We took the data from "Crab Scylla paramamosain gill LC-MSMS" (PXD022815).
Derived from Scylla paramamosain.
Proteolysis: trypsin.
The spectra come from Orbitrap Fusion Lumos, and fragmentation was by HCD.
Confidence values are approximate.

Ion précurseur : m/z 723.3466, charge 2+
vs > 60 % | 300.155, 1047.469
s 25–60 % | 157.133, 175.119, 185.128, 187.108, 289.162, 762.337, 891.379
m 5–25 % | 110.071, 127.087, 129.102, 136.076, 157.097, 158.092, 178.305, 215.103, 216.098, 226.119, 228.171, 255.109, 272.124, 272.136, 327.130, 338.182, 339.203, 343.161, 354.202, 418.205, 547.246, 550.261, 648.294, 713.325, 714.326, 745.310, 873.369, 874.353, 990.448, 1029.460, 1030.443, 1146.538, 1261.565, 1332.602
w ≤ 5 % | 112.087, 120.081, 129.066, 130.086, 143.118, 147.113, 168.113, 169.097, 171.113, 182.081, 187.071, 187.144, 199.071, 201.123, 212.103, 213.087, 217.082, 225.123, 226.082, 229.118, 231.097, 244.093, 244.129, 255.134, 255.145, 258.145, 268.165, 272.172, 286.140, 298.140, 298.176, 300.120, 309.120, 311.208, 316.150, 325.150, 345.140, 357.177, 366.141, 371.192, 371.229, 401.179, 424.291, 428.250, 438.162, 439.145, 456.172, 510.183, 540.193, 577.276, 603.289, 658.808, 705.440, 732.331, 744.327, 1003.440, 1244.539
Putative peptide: LADVGVENTEENR
Assignment confidence: 99%
Modifications: none
Chemical formula: C58H96N18O25
Backbone bonds with an ion: 12 of 12
Organism: Scylla paramamosain
Measured neutral mass: 1444.679 Da
Fragment matches:
imm. R-NH3: 112.09
internal VG-CO: 129.10
internal VG: 157.10
a2: 157.13
y1-NH3: 158.09
y1: 175.12
b2: 185.13
internal AD: 187.07
internal DV-CO: 187.11
internal VE-CO: 201.12
internal TE-H2O: 213.09
internal DV: 215.10
internal NT: 216.10
internal EN-H2O: 226.08
internal VE: 229.12
internal TE: 231.10
internal EN: 244.09
internal DVG: 272.12
y2-NH3: 272.14
internal ADV: 286.14
y2: 289.16
b3: 300.16
internal VEN-H2O: 325.15
internal ENT-H2O: 327.13
internal VEN: 343.16
internal ENT: 345.14
internal DVGV: 371.19
y3-NH3: 401.18
y3: 418.21
y4: 547.25
y5: 648.29
y6-H2O: 744.33
y6-NH3: 745.31
y6: 762.34
y7-H2O: 873.37
y7-NH3: 874.35
y7: 891.38
y8: 990.45
y9-H2O: 1029.46
y9-NH3: 1030.44
y9: 1047.47
y10: 1146.54
y11-NH3: 1244.54
y11: 1261.57
y12: 1332.60